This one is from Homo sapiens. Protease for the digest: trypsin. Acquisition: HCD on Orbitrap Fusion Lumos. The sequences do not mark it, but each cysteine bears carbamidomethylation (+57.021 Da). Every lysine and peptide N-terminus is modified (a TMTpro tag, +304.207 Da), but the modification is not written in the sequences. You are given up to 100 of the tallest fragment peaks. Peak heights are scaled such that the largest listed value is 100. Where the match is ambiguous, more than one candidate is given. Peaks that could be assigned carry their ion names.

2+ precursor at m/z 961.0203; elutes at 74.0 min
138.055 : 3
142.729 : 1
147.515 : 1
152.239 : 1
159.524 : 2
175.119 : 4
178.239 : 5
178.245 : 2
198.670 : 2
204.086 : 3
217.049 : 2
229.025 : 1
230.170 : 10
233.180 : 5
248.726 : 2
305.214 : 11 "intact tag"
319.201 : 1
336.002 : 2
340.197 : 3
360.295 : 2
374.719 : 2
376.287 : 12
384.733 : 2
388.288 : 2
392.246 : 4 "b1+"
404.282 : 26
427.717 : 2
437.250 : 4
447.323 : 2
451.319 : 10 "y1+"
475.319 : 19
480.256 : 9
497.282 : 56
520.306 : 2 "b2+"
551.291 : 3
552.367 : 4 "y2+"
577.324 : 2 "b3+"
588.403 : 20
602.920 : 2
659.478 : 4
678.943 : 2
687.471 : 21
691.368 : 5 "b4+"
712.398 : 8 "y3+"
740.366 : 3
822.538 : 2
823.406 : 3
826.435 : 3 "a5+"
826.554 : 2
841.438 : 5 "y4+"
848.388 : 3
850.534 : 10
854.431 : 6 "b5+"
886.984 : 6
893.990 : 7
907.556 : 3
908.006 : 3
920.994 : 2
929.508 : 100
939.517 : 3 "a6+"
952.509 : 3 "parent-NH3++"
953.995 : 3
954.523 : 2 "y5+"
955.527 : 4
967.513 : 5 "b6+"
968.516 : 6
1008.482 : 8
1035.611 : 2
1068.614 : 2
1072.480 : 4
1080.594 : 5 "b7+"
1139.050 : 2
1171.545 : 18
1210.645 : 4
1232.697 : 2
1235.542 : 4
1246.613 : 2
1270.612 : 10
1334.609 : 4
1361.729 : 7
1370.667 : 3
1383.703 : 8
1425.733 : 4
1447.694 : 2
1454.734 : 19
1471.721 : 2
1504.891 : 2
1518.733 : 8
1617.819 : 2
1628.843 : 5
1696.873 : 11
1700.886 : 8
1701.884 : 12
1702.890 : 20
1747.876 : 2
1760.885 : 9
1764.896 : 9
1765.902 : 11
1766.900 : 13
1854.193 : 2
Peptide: SQGNYLLECTK
Confidence: 0.90
Runners-up: none found
Modifications: only the fixed ones
Precursor mass error: -0.6 ppm
From protein: Nesprin-2 (SYNE2, Q8WXH0)
Position in protein: 2204-2214
Taxon: Homo sapiens
Measured neutral mass: 1920.026 Da
Order taken from the database: none